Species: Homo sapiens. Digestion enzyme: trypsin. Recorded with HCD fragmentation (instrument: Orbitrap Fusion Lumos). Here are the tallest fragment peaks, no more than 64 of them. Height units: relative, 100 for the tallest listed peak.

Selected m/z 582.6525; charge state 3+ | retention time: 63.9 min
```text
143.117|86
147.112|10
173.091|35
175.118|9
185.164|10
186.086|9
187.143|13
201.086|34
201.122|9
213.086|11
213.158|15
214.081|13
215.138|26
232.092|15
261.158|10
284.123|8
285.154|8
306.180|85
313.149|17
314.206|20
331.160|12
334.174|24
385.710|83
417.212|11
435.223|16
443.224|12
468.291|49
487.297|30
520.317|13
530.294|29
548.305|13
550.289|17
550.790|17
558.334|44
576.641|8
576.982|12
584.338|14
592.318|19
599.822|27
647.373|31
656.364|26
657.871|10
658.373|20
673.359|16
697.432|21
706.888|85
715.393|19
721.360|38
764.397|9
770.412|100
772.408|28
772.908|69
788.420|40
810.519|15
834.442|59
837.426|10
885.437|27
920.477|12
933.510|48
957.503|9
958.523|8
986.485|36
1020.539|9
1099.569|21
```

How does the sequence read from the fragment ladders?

Neutral precursor mass: 1744.936 Da, from m/z 582.6525 at charge 3+.

y series | from C-terminus | start H2O + H+ (19.018):
y1 147.112: +128.094 = K
y ion 487.297: +340.185 = residues not identified by this step
y ion 558.334: +71.037 = A
y ion 673.359: +115.025 = D
y ion 770.412: +97.053 = P
y ion 885.437: +115.025 = D
y ion 986.485: +101.048 = T
y ion 1099.569: +113.084 = L/I
Final y -> MH+: 646.37 = residues not identified by this step

From a start of one proton (1.007), the b ions read from the N-terminal end:
b2 334.174: +333.167 = a gap (could be F + W, in either order)
b3 435.223: +101.049 = T
b4 548.305: +113.082 = L/I
b5 647.373: +99.068 = V

That gives [gap 333.167]TLVLTDPDA[gap 340.185]K; these steps do not settle the rest. Mass does not tell L from I, so L stands for either.

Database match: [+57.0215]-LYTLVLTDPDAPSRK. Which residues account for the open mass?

[+57.0215]-LY weighs 333.169, for the gap of 333.167.
PSR weighs 340.186, for the gap of 340.185.
Peptide mass: 1744.936 Da (calculated).

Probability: 85%
Fragment annotation:
| m/z | ion |
|---|---|
| 770.412 | y7 |
| 143.117 | a1 |
| 306.180 | a2 |
| 706.888 | y13^2 |
| 385.710 | y7^2 |
| 558.334 | y5 |
| 788.420 | y14^2 |
| 986.485 | y9 |
| 647.373 | b5 |
| 487.297 | y4 |
| 530.294 | b4-H2O |
| 885.437 | y8 |
| 599.822 | y11^2 |
| 215.138 | internal-TL |
| 656.364 | y12^2 |
| 334.174 | b2 |
| 1099.569 | y10 |
| 314.206 | internal-TLV |
| 550.790 | y10^2+i |
| 550.289 | y10^2 |
| 435.223 | b3 |
| 673.359 | y6 |
| 213.158 | internal-LV |
| 187.143 | internal-TL-CO |
| 548.305 | b4 |
| 443.224 | y8^2 |
| 213.086 | internal-DP |
| 417.212 | b3-H2O |
| 147.112 | y1 |
| 185.164 | internal-LV-CO |
| 576.641 | p-H2O^3 |
| 284.123 | internal-PDA |
| 958.523 | b8-H2O |